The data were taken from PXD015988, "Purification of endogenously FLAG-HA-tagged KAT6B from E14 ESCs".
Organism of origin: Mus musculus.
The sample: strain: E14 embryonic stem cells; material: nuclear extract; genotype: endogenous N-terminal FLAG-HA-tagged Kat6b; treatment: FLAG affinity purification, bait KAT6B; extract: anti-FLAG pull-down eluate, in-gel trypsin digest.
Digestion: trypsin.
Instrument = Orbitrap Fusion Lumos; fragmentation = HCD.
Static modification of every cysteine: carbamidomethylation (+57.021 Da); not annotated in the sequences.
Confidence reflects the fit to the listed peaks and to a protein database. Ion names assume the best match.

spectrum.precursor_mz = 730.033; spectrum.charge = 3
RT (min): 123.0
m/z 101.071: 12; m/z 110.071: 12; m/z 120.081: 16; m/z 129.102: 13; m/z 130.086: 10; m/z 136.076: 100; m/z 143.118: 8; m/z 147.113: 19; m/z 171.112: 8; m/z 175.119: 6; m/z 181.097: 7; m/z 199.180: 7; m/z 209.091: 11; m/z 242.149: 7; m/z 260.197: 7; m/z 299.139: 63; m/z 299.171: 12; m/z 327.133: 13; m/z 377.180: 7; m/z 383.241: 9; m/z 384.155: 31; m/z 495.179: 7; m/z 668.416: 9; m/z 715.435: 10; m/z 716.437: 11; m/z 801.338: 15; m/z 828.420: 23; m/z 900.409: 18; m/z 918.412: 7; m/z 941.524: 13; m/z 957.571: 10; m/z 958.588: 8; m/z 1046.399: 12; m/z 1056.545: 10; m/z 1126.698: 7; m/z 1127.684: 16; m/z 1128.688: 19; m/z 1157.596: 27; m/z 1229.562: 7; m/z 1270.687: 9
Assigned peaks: 147.113 -> y1 +K, 383.241 -> y3 +HV, 668.416 -> y6 +ATL, 941.524 -> y8 +LC, 1056.545 -> y9 +D, 1157.596 -> y10 +T, 1270.687 -> y11 +I, 918.412 -> b8, 129.102 -> y1-H2O, 130.086 -> y1-NH3, 209.091 -> b2-NH3, 801.338 -> b7-H2O, 900.409 -> b8-H2O, 1229.562 -> b11-H2O, 101.071 -> a1, 110.071 -> immonium H, 136.076 -> immonium Y
Rank 1: QPVSYEDVITDLCATLHVK
ID confidence: high
PTMs: only the fixed ones; Monoisotopic mass: 2187.0882 Da; Intensity explained: 49%; Bond coverage: 7 of 18; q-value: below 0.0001; Organism: Mus musculus; Neutral mass: 2187.077 Da; Order not fixed by the main ion series: Q1-V8, L12-C13, A14-L16, H17-V18